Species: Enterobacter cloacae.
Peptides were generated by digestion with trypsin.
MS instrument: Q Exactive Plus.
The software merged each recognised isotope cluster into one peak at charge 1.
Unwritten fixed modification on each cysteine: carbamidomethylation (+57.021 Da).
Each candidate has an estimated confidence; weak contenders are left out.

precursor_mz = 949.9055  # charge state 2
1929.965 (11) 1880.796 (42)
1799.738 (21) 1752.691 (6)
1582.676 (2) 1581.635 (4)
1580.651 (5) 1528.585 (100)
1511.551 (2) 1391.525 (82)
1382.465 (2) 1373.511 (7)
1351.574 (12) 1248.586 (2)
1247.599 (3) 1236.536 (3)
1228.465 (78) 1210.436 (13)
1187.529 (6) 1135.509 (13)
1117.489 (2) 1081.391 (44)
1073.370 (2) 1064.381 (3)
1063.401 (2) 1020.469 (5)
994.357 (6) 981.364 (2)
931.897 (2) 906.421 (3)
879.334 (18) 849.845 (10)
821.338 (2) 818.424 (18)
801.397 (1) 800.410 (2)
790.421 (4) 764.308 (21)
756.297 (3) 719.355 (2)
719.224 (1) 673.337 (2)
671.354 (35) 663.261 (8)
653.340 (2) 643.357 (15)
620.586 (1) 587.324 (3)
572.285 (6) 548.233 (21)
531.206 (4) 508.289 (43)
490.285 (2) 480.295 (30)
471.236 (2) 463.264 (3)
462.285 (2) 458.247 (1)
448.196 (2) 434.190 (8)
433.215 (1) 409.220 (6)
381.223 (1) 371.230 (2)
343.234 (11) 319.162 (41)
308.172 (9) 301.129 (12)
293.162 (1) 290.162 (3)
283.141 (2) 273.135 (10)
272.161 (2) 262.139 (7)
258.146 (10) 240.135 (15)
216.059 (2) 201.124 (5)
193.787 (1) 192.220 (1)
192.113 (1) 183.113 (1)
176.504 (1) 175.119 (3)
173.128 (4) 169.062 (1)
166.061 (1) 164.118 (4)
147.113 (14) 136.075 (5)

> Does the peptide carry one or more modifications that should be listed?
No reportable modification.

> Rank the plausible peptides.
1. VTGLHYFSDDTDNDGDK, probability 99%

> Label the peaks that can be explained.
147.113: y1, 262.139: y2, 319.162: y3, 434.190: y4, 548.233: y5, 663.261: y6, 764.308: y7, 879.334: y8, 994.357: y9, 1081.391: y10, 1228.465: y11, 1391.525: y12, 1528.585: y13, 821.338: y14^2+, 849.845: y15^2+, 1799.738: y16, 201.124: b2, 258.146: b3, 371.230: b4, 508.289: b5, 671.354: b6, 818.424: b7, 1020.469: b9, 1135.509: b10, 1351.574: b12, 1580.651: b14, 1752.691: b16, 531.206: y5-NH3, 1373.511: y12-H2O, 1511.551: y13-NH3, 183.113: b2-H2O, 240.135: b3-H2O, 490.285: b5-H2O, 653.340: b6-H2O, 800.410: b7-H2O, 1117.489: b10-H2O, 173.128: a2, 343.234: a4, 480.295: a5, 643.357: a6, 790.421: a7, 272.161: TGL internal, 273.135: HY-CO internal, 301.129: HY internal, 308.172: GLH internal, 409.220: TGLH internal, 448.196: HYF internal, 471.236: GLHY internal, 136.075: immonium Y, 1581.635: b14 isotope

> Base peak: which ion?
Identity of m/z 1528.585: y13 - the last 13 residues (HYFSDDTDNDGDK), charge 1+.